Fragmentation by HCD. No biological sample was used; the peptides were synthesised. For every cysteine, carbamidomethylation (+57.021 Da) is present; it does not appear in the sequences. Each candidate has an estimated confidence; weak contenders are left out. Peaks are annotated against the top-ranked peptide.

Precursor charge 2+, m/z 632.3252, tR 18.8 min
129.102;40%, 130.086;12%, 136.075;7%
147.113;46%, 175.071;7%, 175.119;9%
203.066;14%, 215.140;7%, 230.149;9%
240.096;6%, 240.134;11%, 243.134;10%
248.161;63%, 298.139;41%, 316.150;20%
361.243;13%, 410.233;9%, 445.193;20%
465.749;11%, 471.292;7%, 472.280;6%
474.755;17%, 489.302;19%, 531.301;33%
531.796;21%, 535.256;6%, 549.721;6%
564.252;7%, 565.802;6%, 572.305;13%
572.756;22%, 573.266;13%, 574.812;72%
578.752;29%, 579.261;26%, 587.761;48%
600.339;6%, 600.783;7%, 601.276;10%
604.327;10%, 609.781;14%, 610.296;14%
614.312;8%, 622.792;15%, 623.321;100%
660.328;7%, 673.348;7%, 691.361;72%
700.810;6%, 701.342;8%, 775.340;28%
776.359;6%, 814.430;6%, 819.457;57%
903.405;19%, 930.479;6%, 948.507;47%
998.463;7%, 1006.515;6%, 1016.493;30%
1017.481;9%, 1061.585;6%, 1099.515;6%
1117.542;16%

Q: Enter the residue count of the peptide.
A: 11 residues in total.

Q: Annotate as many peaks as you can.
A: y1-H2O at 129.102, y1-NH3 at 130.086, y1 at 147.113, a2 at 175.071, b2 at 203.066, int(LT) at 215.140, y2-H2O at 230.149, int(LE) at 243.134, y2 at 248.161, b3-H2O at 298.139, b3 at 316.150, y3 at 361.243, y7²⁺ at 410.233, b4 at 445.193, y8-H2O²⁺ at 465.749, y4-H2O at 471.292, y4-NH3 at 472.280, y8²⁺ at 474.755, y4 at 489.302, y9²⁺ at 531.301, y10-H2O²⁺ at 565.802, y10²⁺ at 574.812, y5 at 604.327, parent-H2O²⁺ at 623.321, b6 at 660.328, y6-H2O at 673.348, y6 at 691.361, b7 at 775.340, y7 at 819.457, b8 at 903.405, y8-H2O at 930.479, y8 at 948.507, b9-H2O at 998.463, b9 at 1016.493, y9 at 1061.585, b10-H2O at 1099.515, b10 at 1117.542

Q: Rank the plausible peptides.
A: DSLEKSDQLTK
Reliability: near certain